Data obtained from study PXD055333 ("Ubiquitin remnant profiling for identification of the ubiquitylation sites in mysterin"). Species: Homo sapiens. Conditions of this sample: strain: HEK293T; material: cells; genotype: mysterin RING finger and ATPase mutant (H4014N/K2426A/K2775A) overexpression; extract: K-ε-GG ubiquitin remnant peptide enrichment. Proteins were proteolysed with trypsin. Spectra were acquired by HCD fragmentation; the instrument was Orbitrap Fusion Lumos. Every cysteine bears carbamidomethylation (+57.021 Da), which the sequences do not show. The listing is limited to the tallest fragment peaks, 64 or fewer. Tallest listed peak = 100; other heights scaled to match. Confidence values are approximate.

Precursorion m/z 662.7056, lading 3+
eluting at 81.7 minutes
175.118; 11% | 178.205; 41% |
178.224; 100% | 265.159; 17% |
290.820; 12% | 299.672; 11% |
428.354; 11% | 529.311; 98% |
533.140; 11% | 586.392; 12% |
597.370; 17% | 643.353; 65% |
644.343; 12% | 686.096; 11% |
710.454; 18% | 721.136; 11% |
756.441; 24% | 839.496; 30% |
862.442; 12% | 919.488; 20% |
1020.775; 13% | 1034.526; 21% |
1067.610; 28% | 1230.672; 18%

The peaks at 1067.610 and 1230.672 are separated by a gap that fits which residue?
The interval measures 163.062 and matches tyrosine (Y), residue mass 163.063.

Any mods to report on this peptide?
Reportable modification: yes; a diglycine remnant of ubiquitin on K2.

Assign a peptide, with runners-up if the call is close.
IK(+114.04)QLIELDYLNPGSIR, 99%

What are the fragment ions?
y1 (175.12); y5 2+ (265.16); y5 (529.31); b4 (597.37); y6 (643.35); b5 (710.45); y7 (756.44); b6 (839.50); y8 (919.49); y9 (1034.53); b8 (1067.61); b9 (1230.67)